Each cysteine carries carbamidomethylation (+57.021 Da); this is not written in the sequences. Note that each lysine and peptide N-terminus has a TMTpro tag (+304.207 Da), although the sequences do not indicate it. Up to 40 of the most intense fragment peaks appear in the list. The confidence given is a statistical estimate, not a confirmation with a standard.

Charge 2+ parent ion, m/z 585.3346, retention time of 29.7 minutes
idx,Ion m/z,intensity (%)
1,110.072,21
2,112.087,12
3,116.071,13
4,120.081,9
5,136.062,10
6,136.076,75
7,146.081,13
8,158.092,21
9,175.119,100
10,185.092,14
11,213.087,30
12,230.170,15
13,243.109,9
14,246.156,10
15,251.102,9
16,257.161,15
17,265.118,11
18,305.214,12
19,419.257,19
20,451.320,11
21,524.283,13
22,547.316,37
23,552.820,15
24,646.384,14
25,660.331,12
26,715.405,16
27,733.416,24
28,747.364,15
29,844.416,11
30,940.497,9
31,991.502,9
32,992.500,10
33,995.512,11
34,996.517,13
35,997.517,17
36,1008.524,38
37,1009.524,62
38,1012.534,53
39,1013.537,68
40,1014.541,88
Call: NQVSYVR
Probability correct: 0.98
Chemical formula: C45[13C]7H85N13[15N]2O15 | Monoisotopic mass: 1168.6525 Da | Mass error: +1.8 ppm | Matched intensity: 37% | Cleavages seen: 5 of 6 | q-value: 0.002 | Protein match: Uncharacterized protein KIAA1143 (KIAA1143, Q96AT1) | Protein positions: 5-11 | Precursor neutral mass: 1168.655 Da
Matched peaks: 112.087 is imm(R-NH3) | 136.076 is imm(Y) | 158.092 is y1-NH3 | 175.119 is y1 | 257.161 is y2-NH3 | 305.214 is cleaved tag | 419.257 is b1 | 524.283 is y4 | 547.316 is b2 | 646.384 is b3 | 715.405 is b4-H2O | 733.416 is b4

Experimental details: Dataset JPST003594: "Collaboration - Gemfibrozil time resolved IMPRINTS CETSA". Organism: Homo sapiens. Time-resolved IMPRINTS-CETSA (thermal shift proteomics) study of PC3 prostate cancer cells treated with 1 mM gemfibrozil, to find proteins whose thermal stability changes over time after treatment. DMSO control and four treatment times (30 min, 2 h, 6 h, 12 h) in three biological replicates were TMT16-multiplexed per heating temperature and fractionated before LC-MS. Sample conditions: strain: PC3; fraction: 7. For digestion, trypsin was used. Note that the data were acquired on Q Exactive with HCD fragmentation.